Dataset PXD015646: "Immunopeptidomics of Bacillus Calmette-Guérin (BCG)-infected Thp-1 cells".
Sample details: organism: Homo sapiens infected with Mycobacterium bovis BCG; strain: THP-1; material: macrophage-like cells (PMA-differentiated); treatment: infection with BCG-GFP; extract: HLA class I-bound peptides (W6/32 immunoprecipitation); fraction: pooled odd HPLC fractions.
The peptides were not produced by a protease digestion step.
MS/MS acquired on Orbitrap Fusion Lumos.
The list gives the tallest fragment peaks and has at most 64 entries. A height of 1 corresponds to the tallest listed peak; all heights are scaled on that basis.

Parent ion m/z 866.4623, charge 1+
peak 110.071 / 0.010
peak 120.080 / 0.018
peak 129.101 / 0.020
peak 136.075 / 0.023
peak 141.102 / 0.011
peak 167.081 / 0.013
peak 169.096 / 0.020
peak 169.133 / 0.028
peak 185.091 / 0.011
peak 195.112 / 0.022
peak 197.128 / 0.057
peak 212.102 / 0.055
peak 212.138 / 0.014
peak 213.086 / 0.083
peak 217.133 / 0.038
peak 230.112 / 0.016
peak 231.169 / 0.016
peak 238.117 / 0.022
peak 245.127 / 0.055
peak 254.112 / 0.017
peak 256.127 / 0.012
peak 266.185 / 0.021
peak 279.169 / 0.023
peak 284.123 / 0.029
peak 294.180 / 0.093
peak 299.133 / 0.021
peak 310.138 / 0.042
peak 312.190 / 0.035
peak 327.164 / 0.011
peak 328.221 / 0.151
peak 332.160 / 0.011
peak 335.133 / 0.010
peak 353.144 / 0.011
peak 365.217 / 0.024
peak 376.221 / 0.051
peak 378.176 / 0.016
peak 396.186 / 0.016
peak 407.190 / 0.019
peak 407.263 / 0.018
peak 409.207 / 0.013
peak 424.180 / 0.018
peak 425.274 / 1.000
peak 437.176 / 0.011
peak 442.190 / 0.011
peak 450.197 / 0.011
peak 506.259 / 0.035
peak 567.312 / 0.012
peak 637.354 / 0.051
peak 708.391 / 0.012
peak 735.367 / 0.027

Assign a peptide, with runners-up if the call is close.
* ASAPDPPVL - confident, 99%

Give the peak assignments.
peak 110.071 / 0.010 [?]
peak 120.080 / 0.018 [?]
peak 129.101 / 0.020 [?]
peak 136.075 / 0.023 [?]
peak 141.102 / 0.011 [internal-AP-CO]
peak 167.081 / 0.013 [?]
peak 169.096 / 0.020 [internal-AP]
peak 169.133 / 0.028 [internal-PV-CO]
peak 185.091 / 0.011 [internal-PD-CO]
peak 195.112 / 0.022 [internal-PP]
peak 197.128 / 0.057 [internal-PV]
peak 212.102 / 0.055 [?]
peak 212.138 / 0.014 [?]
peak 213.086 / 0.083 [internal-PD]
peak 217.133 / 0.038 [?]
peak 230.112 / 0.016 [b3]
peak 231.169 / 0.016 [y2]
peak 238.117 / 0.022 [internal-SAP-H2O]
peak 245.127 / 0.055 [?]
peak 254.112 / 0.017 [?]
peak 256.127 / 0.012 [internal-SAP]
peak 266.185 / 0.021 [?]
peak 279.169 / 0.023 [?]
peak 284.123 / 0.029 [internal-APD]
peak 294.180 / 0.093 [internal-PPV]
peak 299.133 / 0.021 [?]
peak 310.138 / 0.042 [internal-PDP]
peak 312.190 / 0.035 [?]
peak 327.164 / 0.011 [b4]
peak 328.221 / 0.151 [y3]
peak 332.160 / 0.011 [?]
peak 335.133 / 0.010 [?]
peak 353.144 / 0.011 [?]
peak 365.217 / 0.024 [?]
peak 376.221 / 0.051 [?]
peak 378.176 / 0.016 [?]
peak 396.186 / 0.016 [?]
peak 407.190 / 0.019 [internal-PDPP]
peak 407.263 / 0.018 [y4-H2O]
peak 409.207 / 0.013 [internal-DPPV]
peak 424.180 / 0.018 [b5-H2O]
peak 425.274 / 1.000 [y4]
peak 437.176 / 0.011 [?]
peak 442.190 / 0.011 [b5]
peak 450.197 / 0.011 [?]
peak 506.259 / 0.035 [internal-PDPPV]
peak 567.312 / 0.012 [?]
peak 637.354 / 0.051 [y6]
peak 708.391 / 0.012 [y7]
peak 735.367 / 0.027 [b8]